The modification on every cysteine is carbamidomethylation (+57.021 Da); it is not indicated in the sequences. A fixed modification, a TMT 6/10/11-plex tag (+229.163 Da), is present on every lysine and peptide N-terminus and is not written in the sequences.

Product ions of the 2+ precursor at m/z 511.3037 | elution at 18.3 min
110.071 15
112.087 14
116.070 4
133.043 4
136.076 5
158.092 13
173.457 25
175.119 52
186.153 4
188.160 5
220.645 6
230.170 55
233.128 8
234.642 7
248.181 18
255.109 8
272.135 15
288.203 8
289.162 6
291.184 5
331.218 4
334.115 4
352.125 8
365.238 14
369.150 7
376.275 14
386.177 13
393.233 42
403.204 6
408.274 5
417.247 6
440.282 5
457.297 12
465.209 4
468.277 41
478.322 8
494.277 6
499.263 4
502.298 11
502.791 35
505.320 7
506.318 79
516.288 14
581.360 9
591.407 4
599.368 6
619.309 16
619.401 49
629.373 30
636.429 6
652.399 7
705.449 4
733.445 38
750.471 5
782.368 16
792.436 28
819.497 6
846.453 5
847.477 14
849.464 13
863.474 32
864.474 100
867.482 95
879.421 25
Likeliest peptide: YLLGGNR, 0.50; or LYLGGNR, 0.25
What each peak is (first sequence): Imm-R-NH3 = 112.087, Imm-Y = 136.076, y1-NH3 = 158.092, y1 = 175.119, whole tag = 230.170, y2-NH3 = 272.135, y2 = 289.162, a1 = 365.238, y4-NH3 = 386.177, b1 = 393.233, y4 = 403.204, a2 = 478.322, y5-NH3 = 499.263, parent-H2O^2+ = 502.298, parent-NH3^2+ = 502.791, b2 = 506.318, y5 = 516.288, a3 = 591.407, b3 = 619.401, y6 = 629.373, a5 = 705.449, b5 = 733.445
Likely interfering peptide: THLAPYSDELR, charge 3, m/z 510.94; its peaks: y2 = 288.203, y3 = 417.247, b2 = 468.277, b3 = 581.360, y5 = 619.309, b4 = 652.399, y6 = 782.368, y7 = 879.421

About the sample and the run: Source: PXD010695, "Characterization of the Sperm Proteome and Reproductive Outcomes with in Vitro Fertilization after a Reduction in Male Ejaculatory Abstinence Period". Origin (species): Homo sapiens. Recorded for this sample: material: sperm from semen; clinical group: normal. Enzyme used for proteolysis: trypsin. Spectra were acquired by HCD fragmentation; the instrument was Orbitrap Fusion.